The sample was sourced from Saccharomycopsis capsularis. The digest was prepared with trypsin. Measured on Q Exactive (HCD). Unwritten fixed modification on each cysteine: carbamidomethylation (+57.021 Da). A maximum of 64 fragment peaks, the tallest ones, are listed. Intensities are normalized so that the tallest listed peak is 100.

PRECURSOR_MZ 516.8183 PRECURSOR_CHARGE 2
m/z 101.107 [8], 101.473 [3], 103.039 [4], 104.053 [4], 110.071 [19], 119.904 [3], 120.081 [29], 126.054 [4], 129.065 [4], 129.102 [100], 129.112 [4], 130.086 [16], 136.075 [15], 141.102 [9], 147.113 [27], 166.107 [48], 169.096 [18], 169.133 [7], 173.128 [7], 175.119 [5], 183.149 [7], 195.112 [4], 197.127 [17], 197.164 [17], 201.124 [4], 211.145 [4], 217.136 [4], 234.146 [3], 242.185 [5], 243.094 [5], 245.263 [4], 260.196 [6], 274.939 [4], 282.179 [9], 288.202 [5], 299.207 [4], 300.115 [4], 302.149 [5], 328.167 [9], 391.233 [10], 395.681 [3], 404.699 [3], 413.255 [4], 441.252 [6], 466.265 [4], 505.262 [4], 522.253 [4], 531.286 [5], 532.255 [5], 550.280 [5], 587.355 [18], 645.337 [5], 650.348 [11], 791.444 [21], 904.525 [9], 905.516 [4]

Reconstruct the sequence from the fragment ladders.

For the precursor at m/z 516.8183 in charge state 2+, the neutral mass is 1031.622 Da.

For the y series, read from the C-terminus and start from water plus a proton (19.018):
y1 147.113: +128.095 = K
y2 260.196: +113.083 = L/I
y3 391.233: +131.037 = M
y5 587.355: +196.122 = a gap, perhaps P + V
y7 791.444: +204.089 = a gap, perhaps F + G
y8 904.525: +113.081 = L/I
MH+ exceeds the last y ion by 128.10, corresponding to K

Series: b; read from: N-terminus; start: a proton (1.007):
b2 242.185: +241.178 = a gap, perhaps K + L/I
b3 299.207: +57.022 = G

Between the cleavages of b 299.207 and y 587.355, by the precursor mass: 147.07 = F

So far the sequence reads KLGF{196.122}MLK, with masses in place of the unread parts. Read L as L or I.

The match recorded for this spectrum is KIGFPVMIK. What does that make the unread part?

- PV: calculated 196.121, observed 196.122
Whole peptide: calculated 1031.620 Da, measured 1031.622.

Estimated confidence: 99%
Annotated peaks:
a(1): 101.107
immonium M: 104.053
immonium F: 120.081
y(1)-H2O: 129.102
y(1)-NH3: 130.086
y(1): 147.113
b(2): 242.185
y(2): 260.196
b(3)-NH3: 282.179
b(3): 299.207
int GFP: 302.149
int PVM: 328.167
y(3): 391.233
int PVMI: 441.252
y(5): 587.355
y(7): 791.444
y(8): 904.525